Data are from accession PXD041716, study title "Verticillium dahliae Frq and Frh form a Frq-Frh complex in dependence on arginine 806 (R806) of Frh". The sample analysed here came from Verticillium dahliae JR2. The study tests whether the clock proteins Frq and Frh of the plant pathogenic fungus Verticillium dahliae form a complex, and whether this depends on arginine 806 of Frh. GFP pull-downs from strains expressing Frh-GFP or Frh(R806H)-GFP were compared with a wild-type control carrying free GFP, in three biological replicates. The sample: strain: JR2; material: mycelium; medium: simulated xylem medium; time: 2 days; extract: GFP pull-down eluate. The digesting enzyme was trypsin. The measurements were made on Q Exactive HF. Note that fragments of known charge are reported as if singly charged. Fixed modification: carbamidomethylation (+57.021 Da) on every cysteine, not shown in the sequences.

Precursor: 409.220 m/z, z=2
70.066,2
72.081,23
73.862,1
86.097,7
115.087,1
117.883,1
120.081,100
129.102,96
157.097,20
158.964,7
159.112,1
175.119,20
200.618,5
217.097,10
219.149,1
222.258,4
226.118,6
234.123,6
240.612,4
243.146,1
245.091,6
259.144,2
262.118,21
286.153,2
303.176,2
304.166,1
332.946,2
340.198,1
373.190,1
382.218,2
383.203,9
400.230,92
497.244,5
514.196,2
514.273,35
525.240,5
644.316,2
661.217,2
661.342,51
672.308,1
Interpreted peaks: 175.119: y1; 303.176: y2; 400.230: y3; 514.273: y4; 661.342: y5; 157.097: b2; 304.166: b3; 382.218: y3-H2O; 383.203: y3-NH3; 644.316: y5-NH3; 286.153: b3-H2O; 129.102: a2; 226.118: internal-PQ; 234.123: internal-FN-CO; 262.118: internal-FN; 70.066: immonium P; 72.081: immonium V; 120.081: immonium F
Peptide: GVFNPQR
Probability correct: 99%
Modified residues: none
Molecular formula: C36H56N12O10
Calculated mass: 816.4242 Da
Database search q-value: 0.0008
Observed mass: 816.425 Da
Order not shown by the fragments: G1-V2